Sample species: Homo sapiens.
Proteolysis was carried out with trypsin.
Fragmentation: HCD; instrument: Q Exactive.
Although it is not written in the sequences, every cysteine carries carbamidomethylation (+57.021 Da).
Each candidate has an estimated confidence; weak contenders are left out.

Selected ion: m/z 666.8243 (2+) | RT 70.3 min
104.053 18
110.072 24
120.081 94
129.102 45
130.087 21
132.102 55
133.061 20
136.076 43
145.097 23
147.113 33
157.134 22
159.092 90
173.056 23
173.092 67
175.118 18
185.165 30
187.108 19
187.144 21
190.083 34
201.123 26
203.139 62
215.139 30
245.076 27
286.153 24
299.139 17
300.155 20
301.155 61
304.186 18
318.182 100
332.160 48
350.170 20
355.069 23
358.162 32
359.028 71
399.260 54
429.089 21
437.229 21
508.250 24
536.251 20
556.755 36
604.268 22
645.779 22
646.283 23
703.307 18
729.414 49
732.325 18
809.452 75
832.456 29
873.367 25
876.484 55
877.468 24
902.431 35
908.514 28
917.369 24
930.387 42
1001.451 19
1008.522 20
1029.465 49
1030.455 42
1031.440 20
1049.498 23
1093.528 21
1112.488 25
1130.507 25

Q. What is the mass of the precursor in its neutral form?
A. The calculation (m/z − 1.00728) × 2 returns 1331.634 Da.

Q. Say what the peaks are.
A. 132.102 is y1 | 203.139 is y2 | 304.186 is y3 | 437.229 is b3 | 873.367 is b6 | 930.387 is b7 | 1029.465 is b8 | 1130.507 is b9 | 1112.488 is b9-H2O | 556.755 is b9-H2O^2 | 110.072 is immonium H | 120.081 is immonium F | 159.092 is immonium W

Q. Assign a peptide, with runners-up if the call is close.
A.
#1 WIHCFEGVTAI | 0.99